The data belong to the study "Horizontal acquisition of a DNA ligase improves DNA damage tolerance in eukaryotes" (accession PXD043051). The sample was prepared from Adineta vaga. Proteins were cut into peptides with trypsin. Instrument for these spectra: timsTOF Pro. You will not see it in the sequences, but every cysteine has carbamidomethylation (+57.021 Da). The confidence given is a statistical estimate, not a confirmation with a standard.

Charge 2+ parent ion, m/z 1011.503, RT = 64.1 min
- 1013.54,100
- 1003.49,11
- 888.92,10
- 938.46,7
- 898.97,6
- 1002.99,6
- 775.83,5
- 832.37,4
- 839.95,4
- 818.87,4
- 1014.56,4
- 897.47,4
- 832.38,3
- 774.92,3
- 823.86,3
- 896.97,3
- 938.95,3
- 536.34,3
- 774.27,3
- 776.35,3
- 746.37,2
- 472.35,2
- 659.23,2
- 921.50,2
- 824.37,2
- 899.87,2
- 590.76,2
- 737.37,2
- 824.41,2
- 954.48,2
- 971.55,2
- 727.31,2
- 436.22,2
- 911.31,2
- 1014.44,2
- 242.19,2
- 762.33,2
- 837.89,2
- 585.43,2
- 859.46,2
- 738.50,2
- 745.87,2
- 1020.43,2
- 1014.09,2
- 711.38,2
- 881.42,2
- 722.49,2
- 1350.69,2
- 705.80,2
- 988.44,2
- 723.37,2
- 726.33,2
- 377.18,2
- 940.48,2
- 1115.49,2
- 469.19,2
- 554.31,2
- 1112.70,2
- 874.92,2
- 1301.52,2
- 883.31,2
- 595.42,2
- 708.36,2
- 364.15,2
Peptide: NDDEGQDHFIEHILIVK
Posterior probability: 99%
Other candidates: none found
PTMs: none
Elemental formula: C89H136N24O30
Intensity explained: 23%
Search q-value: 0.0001
Precursor neutral mass: 2020.991 Da
Peak identities: {"y(4)": 472.35, "y(5)": 585.43, "y(6)": 722.49, "y(13)^2": 774.92, "y(15)^2": 896.97, "y(16)^2": 954.48, "b(6)": 659.23, "b(7)": 774.27, "b(8)": 911.31, "b(13)^2": 775.83, "b(14)^2": 832.37, "b(15)^2": 888.92, "b(16)^2": 938.46, "b(14)-17^2": 823.86, "a(8)": 883.31, "parent-17^2": 1002.99, "y(15)^2 iso1": 897.47}